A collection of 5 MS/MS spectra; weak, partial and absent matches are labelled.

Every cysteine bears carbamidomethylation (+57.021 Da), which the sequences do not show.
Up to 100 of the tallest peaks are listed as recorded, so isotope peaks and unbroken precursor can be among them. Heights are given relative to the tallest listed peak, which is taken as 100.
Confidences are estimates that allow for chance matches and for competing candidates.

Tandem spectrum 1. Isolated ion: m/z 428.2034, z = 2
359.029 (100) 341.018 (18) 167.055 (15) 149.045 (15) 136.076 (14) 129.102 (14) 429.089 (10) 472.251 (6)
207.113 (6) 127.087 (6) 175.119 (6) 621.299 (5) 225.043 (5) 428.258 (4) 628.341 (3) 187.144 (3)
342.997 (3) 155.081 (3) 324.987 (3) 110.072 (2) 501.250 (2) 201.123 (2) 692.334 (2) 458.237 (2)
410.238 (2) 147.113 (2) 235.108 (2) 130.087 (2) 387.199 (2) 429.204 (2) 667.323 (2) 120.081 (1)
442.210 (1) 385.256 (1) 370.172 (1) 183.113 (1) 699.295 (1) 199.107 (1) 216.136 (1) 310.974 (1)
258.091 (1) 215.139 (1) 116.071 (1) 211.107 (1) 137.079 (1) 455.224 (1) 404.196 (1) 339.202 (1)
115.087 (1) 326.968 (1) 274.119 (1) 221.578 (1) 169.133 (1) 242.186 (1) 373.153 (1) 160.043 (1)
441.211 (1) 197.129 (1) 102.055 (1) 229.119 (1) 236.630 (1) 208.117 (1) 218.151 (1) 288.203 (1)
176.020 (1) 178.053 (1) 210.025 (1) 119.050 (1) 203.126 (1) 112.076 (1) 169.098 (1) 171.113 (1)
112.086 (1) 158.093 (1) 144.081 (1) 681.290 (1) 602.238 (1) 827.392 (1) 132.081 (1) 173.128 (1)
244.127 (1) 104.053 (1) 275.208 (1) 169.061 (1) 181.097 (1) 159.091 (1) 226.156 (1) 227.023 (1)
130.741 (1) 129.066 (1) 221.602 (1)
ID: YAYAPDR
Probability correct: 85%
Calculated monoisotopic mass: 854.3923 Da
Share of listed intensity explained: 14%
Cleavages seen: 5 of 6
Observed mass: 854.392 Da
Peak labels:
112.086 R-NH3 immonium
136.076 Y immonium
137.079 Y immonium isotope
158.093 y1-NH3+
175.119 y1+
207.113 a2+
208.117 a2+ isotope
235.108 b2+
387.199 y3+
441.211 y4-NH3+
458.237 y4+
621.299 y5+
681.290 b6+
692.334 y6+

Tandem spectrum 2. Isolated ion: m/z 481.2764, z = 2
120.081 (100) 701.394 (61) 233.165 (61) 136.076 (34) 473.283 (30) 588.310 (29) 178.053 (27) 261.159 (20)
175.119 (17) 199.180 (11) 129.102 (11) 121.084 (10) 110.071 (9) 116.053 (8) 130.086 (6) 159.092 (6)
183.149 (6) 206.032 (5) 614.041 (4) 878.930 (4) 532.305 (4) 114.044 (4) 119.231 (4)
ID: FLLDAQVR
Probability correct: 85%
Calculated monoisotopic mass: 960.5393 Da
Share of listed intensity explained: 69%
Cleavages seen: 4 of 7
Observed mass: 960.538 Da
Peak labels:
120.081 F immonium
121.084 F immonium isotope
175.119 y1+
233.165 a2+
261.159 b2+
473.283 y4+
588.310 y5+
701.394 y6+

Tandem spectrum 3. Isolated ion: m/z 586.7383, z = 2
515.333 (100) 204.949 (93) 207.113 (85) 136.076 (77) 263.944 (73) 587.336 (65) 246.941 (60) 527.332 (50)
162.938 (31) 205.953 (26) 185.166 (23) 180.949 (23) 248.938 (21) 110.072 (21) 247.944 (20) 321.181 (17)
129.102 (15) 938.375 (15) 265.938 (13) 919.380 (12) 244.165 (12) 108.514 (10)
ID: AYDECYHSK
Probability correct: 60%
Observed mass: 1171.462 Da
Peak labels:
110.072 H immonium
129.102 y1-H2O+
136.076 Y immonium
207.113 a2+
938.375 y7+

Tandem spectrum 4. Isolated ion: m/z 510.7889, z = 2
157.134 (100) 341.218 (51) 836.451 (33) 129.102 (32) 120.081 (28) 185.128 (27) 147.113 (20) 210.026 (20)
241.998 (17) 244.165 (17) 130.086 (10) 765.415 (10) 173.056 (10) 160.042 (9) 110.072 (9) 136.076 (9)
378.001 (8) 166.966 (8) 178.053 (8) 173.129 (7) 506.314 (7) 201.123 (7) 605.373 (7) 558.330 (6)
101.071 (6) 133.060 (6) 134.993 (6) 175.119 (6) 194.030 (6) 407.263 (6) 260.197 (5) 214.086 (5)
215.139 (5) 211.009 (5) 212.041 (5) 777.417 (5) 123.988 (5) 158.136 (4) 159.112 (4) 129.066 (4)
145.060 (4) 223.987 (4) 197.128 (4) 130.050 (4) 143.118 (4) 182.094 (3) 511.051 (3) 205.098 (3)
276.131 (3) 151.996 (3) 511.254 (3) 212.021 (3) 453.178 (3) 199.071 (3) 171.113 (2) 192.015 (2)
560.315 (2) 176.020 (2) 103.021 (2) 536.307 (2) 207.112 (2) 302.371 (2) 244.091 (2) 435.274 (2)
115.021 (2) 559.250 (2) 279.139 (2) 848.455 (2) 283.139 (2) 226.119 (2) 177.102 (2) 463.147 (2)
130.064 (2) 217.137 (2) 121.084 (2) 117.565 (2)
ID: AIAGTAEFLK
Probability correct: 85%
Calculated monoisotopic mass: 1019.5651 Da
Share of listed intensity explained: 44%
Cleavages seen: 6 of 9
Observed mass: 1019.563 Da
Peak labels:
120.081 F immonium
121.084 F immonium isotope
129.102 y1-H2O+
130.086 y1-NH3+
147.113 y1+
157.134 a2+
158.136 a2+ isotope
185.128 b2+
260.197 y2+
407.263 y3+
536.307 y4+
765.415 y7+
836.451 y8+

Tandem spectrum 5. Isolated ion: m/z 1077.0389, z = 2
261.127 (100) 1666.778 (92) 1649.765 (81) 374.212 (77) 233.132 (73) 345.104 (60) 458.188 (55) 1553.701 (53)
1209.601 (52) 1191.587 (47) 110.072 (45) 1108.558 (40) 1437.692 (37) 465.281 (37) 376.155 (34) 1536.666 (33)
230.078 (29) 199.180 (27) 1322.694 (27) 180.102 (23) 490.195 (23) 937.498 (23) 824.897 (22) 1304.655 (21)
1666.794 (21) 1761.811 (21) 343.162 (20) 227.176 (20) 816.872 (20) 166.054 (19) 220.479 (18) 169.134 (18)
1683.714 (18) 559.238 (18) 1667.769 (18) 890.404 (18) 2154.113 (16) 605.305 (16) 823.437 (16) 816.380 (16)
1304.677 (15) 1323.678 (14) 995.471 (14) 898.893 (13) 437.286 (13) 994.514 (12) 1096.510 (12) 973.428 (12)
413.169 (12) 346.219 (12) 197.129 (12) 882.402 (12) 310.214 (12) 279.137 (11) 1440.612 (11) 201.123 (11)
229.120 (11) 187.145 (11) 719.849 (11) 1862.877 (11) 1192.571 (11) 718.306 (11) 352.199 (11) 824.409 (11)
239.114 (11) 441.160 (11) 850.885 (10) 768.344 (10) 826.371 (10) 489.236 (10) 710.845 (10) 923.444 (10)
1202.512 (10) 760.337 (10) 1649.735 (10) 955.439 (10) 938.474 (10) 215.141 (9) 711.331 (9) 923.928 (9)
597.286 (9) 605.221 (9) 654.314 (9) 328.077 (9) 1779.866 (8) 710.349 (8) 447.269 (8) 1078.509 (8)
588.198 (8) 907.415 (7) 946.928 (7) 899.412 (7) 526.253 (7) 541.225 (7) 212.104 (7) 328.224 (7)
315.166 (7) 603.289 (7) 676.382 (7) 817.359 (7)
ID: unidentified
Observed mass: 2152.063 Da

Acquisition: Enzyme: trypsin. The instrument was Orbitrap Fusion. Peaks come from MaxQuant's processed lists, in which most multiply charged fragments are given as 1+.